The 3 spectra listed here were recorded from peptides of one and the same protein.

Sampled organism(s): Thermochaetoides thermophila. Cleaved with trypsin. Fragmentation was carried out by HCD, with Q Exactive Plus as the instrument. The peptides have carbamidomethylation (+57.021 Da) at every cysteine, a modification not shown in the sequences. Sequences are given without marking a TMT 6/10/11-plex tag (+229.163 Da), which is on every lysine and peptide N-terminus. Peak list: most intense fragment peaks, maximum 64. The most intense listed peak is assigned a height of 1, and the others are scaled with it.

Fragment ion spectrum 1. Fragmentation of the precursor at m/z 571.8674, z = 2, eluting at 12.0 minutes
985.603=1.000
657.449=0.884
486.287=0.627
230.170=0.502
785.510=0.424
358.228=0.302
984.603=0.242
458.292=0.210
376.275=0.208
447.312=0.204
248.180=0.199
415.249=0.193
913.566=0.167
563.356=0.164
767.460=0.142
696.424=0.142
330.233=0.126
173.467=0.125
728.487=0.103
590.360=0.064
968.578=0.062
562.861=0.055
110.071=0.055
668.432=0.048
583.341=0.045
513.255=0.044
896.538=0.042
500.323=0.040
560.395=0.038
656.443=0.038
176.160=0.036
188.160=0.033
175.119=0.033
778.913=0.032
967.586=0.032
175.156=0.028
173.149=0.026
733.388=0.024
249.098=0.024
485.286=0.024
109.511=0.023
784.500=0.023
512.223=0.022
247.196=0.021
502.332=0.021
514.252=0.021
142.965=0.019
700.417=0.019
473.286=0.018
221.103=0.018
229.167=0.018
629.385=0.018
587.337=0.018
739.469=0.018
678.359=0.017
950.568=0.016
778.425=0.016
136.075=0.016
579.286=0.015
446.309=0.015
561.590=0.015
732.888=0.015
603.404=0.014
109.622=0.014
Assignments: 376.275 -> y1, 447.312 -> y2, 560.395 -> y3, 657.449 -> y4, 728.487 -> y5, 785.510 -> y6, 358.228 -> b1, 415.249 -> b2, 486.287 -> b3, 583.341 -> b4, 696.424 -> b5, 767.460 -> b6, 330.233 -> a1, 458.292 -> a3, 668.432 -> a5, 739.469 -> a6, 562.861 -> prec-H2O²⁺, 563.356 -> prec-NH3²⁺, 230.170 -> tag ion
Candidate sequences:
1. QGAPIAK	99%

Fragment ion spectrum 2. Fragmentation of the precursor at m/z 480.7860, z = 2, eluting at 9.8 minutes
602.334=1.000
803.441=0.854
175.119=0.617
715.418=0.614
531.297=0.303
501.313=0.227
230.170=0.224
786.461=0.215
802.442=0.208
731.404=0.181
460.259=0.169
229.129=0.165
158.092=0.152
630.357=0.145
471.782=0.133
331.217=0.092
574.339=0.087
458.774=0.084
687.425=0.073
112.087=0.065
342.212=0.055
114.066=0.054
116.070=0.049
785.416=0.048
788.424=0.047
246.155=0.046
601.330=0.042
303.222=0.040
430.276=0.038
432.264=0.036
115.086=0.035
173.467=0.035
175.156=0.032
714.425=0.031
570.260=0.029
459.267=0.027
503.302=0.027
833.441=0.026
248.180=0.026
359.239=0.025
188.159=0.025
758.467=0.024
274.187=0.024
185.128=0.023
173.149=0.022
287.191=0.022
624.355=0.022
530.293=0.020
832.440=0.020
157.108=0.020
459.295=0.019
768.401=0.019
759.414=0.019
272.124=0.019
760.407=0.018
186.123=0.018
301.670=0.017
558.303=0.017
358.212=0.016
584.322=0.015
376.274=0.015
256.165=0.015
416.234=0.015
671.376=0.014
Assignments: 175.119 -> y1, 246.155 -> y2, 359.239 -> y3, 430.276 -> y4, 501.313 -> y5, 630.357 -> y6, 331.217 -> b1, 460.259 -> b2, 531.297 -> b3, 602.334 -> b4, 715.418 -> b5, 786.461 -> b6, 157.108 -> y1-H2O, 158.092 -> y1-NH3, 229.129 -> y2-NH3, 342.212 -> y3-NH3, 584.322 -> b4-H2O, 303.222 -> a1, 432.264 -> a2, 503.302 -> a3, 574.339 -> a4, 687.425 -> a5, 471.782 -> prec-H2O²⁺, 185.128 -> internal AL, 256.165 -> internal AAL, 272.124 -> internal EAA, 112.087 -> immonium R-NH3, 230.170 -> tag ion
Candidate sequences:
1. TEAALAR	99%

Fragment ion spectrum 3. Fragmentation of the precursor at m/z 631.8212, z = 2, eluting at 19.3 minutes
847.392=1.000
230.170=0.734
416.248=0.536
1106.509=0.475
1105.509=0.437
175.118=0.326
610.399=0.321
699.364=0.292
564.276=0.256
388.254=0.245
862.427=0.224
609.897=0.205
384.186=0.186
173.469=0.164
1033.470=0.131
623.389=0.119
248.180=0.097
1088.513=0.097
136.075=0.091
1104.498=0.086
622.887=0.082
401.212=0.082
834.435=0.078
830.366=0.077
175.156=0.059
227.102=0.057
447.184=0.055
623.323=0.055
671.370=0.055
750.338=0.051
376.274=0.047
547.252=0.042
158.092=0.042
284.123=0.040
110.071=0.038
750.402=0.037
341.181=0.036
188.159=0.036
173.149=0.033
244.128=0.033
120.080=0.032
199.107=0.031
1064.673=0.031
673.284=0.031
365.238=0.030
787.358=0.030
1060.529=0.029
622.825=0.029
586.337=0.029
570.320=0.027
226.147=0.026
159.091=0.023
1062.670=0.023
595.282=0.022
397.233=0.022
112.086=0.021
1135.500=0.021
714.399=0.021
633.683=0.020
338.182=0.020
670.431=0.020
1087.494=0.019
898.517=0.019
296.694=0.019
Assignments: 175.118 -> y1, 401.212 -> y3, 564.276 -> y4, 750.338 -> y6, 847.392 -> y7, 416.248 -> b1, 570.320 -> b3, 699.364 -> b4, 862.427 -> b5, 1088.513 -> b7, 158.092 -> y1-NH3, 384.186 -> y3-NH3, 547.252 -> y4-NH3, 830.366 -> y7-NH3, 388.254 -> a1, 671.370 -> a4, 834.435 -> a5, 1060.529 -> a7, 199.107 -> internal PE-CO, 227.102 -> internal PE, 284.123 -> internal PGE, 447.184 -> internal PGEY, 673.284 -> internal PGEYPE, 112.086 -> immonium R-NH3, 136.075 -> immonium Y, 159.091 -> immonium W, 230.170 -> tag ion
Candidate sequences:
1. WPGEYPER	99%

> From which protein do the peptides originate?
Cholesterol oxidase (CTHT_0027980, G0S7F7, Chaetomium thermophilum).

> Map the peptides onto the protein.
WPGEYPER (155-162), TEAALAR (519-525), QGAPIAK (905-911).

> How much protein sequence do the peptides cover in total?
Residue count: 22 covered of 1364 total (2%).